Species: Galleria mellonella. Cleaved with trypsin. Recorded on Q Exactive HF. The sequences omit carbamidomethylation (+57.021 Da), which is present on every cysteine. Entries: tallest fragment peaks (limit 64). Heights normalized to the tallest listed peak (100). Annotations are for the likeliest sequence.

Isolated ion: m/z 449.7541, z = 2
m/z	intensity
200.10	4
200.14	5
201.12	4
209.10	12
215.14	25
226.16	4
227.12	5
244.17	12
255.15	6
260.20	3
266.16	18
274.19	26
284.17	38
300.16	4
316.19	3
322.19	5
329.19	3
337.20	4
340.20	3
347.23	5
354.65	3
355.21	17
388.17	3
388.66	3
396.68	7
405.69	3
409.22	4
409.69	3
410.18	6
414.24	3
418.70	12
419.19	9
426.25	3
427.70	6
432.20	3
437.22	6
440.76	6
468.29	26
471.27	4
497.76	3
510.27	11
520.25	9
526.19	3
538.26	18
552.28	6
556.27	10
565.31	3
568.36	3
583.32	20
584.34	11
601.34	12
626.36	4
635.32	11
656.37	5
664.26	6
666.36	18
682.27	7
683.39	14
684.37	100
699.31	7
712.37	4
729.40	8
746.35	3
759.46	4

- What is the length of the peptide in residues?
  Its length is 8 residues.

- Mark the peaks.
  AH internal 209.10, b_2 215.14, y_2-H2O 266.16, y_2 284.17, N(deam)LA internal 300.16, b_3 316.19, LAH internal 322.19, y_3-H2O 337.20, y_3 355.21, N(deam)LAH internal 437.22, y_4 468.29, y_5 583.32, y_6-H2O 666.36, y_6 684.37

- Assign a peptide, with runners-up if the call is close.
  TITN(deam)LAHK
Posterior probability: 99%

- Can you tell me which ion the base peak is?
  The peak at m/z 684.37 belongs to y_6, i.e. the last 6 residues (TNLAHK), charge 1+.

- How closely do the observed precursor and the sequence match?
  The theoretical value, m/z 449.7533, yields a relative error of +1.9 ppm.

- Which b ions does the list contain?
  b2 and b3.

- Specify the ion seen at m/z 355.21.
  At m/z 355.21 the ion is y_3, which denotes the last 3 residues (AHK), charge 1+.